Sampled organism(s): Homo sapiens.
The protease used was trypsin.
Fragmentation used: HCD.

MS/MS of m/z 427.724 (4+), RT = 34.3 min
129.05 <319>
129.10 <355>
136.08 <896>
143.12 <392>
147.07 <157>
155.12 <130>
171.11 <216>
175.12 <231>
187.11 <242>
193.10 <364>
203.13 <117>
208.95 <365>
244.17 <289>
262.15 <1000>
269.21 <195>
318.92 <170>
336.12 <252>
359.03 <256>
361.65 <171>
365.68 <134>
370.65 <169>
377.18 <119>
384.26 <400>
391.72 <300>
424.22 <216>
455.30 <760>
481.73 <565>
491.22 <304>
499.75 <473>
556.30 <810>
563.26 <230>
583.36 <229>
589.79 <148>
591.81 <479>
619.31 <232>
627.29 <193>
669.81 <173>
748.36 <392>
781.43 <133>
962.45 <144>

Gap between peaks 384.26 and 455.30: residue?
The gap comes to 71.04. The residue that fits is alanine (A), residue mass 71.04.

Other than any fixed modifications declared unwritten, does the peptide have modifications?
Yes, this peptide has deamidation on N14.

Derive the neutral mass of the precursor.
That works out to 1706.867 Da: (m/z − 1.00728) × 4.

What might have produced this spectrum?
KALAAAGYDVEKNN(deam)SR
Assignment confidence: 98%

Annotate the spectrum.
136.08 imm. Y, 175.12 y1, 262.15 y2, 336.12 int GYD, 365.68 y6-H2O(2+), 377.18 y3, 384.26 b4, 424.22 y7(2+), 455.30 b5, 481.73 y8(2+), 491.22 y4, 563.26 y9(2+), 583.36 b7, 619.31 y5, 627.29 y11(2+), 748.36 y6, 962.45 y8

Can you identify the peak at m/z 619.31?
m/z 619.31 is due to y5, that is, the last 5 residues (KNNSR), charge 1+.

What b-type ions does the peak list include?
b4, b5 and b7.

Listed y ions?
y1, y2, y3, y4, y5, y6, y7, y8, y9 and y11.

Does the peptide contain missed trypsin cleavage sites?
Number missed: 2, directly after K1 and K12.